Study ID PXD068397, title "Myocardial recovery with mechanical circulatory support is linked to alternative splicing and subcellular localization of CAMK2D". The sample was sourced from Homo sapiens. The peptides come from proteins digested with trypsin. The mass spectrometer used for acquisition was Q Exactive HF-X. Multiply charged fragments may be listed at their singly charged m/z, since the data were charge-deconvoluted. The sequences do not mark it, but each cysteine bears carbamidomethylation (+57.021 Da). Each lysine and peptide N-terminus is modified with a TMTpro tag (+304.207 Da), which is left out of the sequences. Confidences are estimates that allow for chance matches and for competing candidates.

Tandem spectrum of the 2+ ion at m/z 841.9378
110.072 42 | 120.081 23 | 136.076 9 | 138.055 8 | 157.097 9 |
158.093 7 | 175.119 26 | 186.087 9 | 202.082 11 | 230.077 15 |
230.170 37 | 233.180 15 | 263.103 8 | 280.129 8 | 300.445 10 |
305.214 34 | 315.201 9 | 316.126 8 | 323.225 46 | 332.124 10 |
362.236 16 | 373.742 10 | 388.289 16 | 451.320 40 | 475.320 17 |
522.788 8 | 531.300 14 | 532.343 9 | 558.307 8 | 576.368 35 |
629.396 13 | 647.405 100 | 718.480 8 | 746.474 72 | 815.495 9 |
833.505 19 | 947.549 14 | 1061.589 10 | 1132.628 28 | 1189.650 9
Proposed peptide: GLTAVSNNAGVDNF
Est. probability: 0.99
Formula: C66[13C]7H116N18[15N]2O25
Precursor error: +0.9 ppm
Bonds covered: 11 of 13
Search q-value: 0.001
Protein match: Succinyl-CoA:3-ketoacid coenzyme A transferase 1, mitochondrial (OXCT1, P55809)
Residues: 84-97
Precursor neutral mass: 1681.861 Da
Fragment ions:
110.072 42 ? | 120.081 23 imm. F | 136.076 9 ? | 138.055 8 ? | 157.097 9 internal GV |
158.093 7 internal NA-CO | 175.119 26 ? | 186.087 9 internal NA | 202.082 11 internal SN | 230.077 15 internal DN |
230.170 37 ? | 233.180 15 ? | 263.103 8 y2-NH3 | 280.129 8 y2 | 300.445 10 ? |
305.214 34 intact tag | 315.201 9 ? | 316.126 8 internal SNN | 323.225 46 ? | 332.124 10 ? |
362.236 16 b1 | 373.742 10 ? | 388.289 16 ? | 451.320 40 ? | 475.320 17 b2 |
522.788 8 ? | 531.300 14 ? | 532.343 9 ? | 558.307 8 ? | 576.368 35 b3 |
629.396 13 b4-H2O | 647.405 100 b4 | 718.480 8 a5 | 746.474 72 b5 | 815.495 9 b6-H2O |
833.505 19 b6 | 947.549 14 b7 | 1061.589 10 b8 | 1132.628 28 b9 | 1189.650 9 b10